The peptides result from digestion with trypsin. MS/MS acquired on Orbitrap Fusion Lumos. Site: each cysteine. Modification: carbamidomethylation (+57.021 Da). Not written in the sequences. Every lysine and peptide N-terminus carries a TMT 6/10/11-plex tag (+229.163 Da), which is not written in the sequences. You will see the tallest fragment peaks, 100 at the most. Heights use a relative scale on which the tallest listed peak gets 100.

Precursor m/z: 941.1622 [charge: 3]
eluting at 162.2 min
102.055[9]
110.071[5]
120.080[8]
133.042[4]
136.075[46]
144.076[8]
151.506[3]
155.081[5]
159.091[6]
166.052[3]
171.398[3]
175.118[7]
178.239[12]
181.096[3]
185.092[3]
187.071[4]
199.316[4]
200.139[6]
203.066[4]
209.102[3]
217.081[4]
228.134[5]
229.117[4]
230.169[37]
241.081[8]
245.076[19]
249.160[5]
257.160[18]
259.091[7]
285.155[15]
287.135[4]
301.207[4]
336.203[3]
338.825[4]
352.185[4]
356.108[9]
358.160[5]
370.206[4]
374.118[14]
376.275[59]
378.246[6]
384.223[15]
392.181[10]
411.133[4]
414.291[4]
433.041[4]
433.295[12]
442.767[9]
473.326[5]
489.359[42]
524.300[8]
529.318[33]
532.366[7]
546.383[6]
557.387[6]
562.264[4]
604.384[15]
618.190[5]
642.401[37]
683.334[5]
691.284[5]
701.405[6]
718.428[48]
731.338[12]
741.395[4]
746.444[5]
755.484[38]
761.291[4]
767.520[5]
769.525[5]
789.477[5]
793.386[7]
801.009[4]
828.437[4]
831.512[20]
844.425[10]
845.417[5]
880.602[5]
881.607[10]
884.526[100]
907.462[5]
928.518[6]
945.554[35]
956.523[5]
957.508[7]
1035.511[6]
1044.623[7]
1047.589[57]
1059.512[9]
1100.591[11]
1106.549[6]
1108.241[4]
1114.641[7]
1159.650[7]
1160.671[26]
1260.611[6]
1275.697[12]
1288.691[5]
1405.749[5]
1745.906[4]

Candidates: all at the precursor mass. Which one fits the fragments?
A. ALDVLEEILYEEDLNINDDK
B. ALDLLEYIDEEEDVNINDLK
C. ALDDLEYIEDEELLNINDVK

B: ALDLLEYIDEEEDVNINDLK.

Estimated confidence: 0.99
Ion assignments:
ion	m/z
b6	884.526
y1	376.275
b7	1047.589
y4	718.428
Imm-Y	136.075
y2	489.359
b5	755.484
b4	642.401
tag ion	230.169
y6	945.554
b3	529.318
b8	1160.671
y5	831.512
internal DE	245.076
y3	604.384
internal DEE	374.118
b9	1275.697
internal YID	392.181
internal DEE-H2O	356.108
Imm-E	102.055
internal EE-H2O	241.081
y8	1159.650
internal EE	259.091
y7	1044.623
internal NI-CO	200.139
y4-NH3	701.405
y9	1288.691
internal IDE	358.160
internal NI	228.134
internal LD	229.117
internal DE-CO	217.081
b2	414.291
b1	301.207